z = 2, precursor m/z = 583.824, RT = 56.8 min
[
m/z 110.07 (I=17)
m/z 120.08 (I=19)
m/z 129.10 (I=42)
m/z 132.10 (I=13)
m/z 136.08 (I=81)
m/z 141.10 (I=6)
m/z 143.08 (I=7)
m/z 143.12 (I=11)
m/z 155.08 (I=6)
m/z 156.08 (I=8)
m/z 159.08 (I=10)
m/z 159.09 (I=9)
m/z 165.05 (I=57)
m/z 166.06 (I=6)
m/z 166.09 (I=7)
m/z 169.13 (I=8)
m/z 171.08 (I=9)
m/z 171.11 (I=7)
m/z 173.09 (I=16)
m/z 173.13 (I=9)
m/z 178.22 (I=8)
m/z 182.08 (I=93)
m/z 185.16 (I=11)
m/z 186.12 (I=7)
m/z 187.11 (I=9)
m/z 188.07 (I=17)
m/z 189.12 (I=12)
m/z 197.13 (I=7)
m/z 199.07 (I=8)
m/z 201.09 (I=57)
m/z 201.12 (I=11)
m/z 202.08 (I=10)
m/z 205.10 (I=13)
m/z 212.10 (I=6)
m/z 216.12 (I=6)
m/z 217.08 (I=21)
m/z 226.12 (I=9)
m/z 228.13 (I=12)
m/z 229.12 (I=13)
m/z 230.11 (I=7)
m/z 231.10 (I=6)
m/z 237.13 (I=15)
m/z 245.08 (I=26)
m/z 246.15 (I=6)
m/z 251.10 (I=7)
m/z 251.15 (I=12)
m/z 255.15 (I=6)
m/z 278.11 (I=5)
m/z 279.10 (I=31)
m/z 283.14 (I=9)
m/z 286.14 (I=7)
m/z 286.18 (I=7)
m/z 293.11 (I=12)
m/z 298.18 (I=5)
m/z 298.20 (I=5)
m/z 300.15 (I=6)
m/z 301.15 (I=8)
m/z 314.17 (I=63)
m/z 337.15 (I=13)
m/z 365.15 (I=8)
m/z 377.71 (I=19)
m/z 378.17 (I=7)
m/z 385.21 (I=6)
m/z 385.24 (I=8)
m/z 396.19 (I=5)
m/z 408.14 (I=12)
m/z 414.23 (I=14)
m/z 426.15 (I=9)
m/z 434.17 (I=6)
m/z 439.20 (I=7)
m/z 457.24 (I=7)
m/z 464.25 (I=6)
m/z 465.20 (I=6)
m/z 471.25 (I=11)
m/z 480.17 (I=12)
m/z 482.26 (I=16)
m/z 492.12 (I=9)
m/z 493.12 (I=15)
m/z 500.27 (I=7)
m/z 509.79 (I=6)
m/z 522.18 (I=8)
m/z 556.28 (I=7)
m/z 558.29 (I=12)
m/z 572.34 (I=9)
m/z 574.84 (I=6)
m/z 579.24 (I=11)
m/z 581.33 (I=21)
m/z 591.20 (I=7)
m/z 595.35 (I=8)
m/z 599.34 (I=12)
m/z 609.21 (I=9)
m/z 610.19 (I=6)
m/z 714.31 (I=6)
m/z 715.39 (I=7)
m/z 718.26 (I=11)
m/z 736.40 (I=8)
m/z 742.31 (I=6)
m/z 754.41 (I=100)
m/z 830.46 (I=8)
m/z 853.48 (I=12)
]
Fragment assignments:
- 156.08: y1
- 255.15: y2
- 457.24: y4
- 558.29: y5
- 754.41: y7
- 377.71: y7^2
- 853.48: y8
- 201.09: b2
- 314.17: b3
- 237.13: y2-H2O
- 736.40: y7-H2O
- 173.09: a2
- 286.18: a3
- 298.18: internal PVT
- 500.27: internal PVTTT
- 599.34: internal PVTTTV
- 110.07: imm. H
Call: AEIVPVTTTVH 99%
PTMs: none
Molecular formula: C52H87N13O17
Calculated mass: 1165.6343 Da
Bond coverage: 7 of 10
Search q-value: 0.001
Source protein: 3-ketoacyl-CoA thiolase, peroxisomal (ACAA1, P09110)
Position in protein: 221-231
Organism: Homo sapiens
Observed mass: 1165.633 Da
Residues the ladder does not order: A1-E2, P5-V6

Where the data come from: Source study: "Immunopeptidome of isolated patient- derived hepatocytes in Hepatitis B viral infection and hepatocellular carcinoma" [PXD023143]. This sample is of Homo sapiens origin. No protease was used to prepare these peptides. Instrument and fragmentation method: Orbitrap Fusion Lumos, HCD.